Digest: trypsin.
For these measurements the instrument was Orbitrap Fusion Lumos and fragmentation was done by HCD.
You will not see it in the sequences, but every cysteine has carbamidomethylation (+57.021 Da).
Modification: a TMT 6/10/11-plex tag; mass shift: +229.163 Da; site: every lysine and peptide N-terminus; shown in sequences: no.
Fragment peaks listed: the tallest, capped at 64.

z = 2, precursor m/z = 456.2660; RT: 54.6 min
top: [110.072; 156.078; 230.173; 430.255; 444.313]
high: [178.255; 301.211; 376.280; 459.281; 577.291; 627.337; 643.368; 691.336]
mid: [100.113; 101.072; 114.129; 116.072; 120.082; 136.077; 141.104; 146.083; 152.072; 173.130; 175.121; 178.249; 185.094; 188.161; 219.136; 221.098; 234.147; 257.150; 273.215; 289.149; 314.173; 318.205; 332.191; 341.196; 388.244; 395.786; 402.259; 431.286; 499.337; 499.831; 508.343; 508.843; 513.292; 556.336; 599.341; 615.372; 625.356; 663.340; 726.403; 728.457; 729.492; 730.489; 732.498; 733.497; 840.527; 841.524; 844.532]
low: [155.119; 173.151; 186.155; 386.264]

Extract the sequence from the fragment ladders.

The precursor m/z of 456.2660 at charge 2+ translates to a neutral mass of 910.517 Da.

Beginning at a proton (1.007), read the b ions from the N-terminus:
b1 301.211: +300.204 = A with the terminal +229.16
b2 388.244: +87.033 = S
b3 459.281: +71.037 = A
b4 556.336: +97.055 = P
b5 643.368: +87.032 = S
Final b -> MH+ less water: 250.15 = a gap that may be H + L/I (this step gives no order)

From these steps alone: ASAPS(250.15 Da).

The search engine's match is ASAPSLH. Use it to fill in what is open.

- LH: calculated 250.143, observed 250.15
Calculated mass 910.508 Da; observed 910.517 Da.

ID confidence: 95%
Fragment matches:
m/z 110.07: H immonium
m/z 156.08: y1
m/z 230.17: tag ion
m/z 273.22: a1
m/z 301.21: b1
m/z 388.24: b2
m/z 431.29: a3
m/z 459.28: b3
m/z 556.34: b4
m/z 615.37: a5
m/z 625.36: b5-H2O
m/z 643.37: b5